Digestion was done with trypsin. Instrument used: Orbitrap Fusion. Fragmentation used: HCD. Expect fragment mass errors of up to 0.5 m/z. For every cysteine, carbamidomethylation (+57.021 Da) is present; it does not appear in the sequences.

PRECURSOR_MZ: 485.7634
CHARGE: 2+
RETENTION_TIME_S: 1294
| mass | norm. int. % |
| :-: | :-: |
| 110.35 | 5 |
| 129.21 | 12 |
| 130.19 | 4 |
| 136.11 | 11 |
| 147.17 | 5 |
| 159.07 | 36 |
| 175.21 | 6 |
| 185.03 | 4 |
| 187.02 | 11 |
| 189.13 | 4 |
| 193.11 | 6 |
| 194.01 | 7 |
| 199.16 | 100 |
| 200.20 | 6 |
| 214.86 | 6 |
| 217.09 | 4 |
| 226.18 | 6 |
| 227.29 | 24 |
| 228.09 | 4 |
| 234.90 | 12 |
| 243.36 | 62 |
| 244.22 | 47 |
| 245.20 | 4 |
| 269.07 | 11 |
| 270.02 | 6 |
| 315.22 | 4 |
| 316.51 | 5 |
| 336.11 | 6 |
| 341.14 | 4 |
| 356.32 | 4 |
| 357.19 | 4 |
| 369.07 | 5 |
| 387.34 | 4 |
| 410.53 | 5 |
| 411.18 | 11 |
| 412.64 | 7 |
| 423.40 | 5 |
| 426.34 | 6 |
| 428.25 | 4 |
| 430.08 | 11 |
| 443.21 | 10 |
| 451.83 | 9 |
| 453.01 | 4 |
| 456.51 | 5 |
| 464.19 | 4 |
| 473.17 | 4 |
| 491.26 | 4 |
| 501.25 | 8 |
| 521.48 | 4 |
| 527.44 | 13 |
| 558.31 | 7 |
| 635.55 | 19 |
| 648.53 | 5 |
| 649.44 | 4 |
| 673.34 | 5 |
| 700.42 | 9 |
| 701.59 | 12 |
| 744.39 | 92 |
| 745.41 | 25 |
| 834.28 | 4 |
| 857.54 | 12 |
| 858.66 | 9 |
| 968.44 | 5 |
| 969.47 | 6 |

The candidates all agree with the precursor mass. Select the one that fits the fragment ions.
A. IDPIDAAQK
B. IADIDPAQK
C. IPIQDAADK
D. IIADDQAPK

Candidate D, IIADDQAPK.

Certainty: confident, 99%
Assignments: y1-H2O = 129.21 | y1 = 147.17 | a2 = 199.16 | y2-H2O = 226.18 | b2 = 227.29 | y3 = 315.22 | y4-NH3 = 426.34 | y4 = 443.21 | y5 = 558.31 | y6 = 673.34 | y7 = 744.39 | y7 M+1 = 745.41 | y8 = 857.54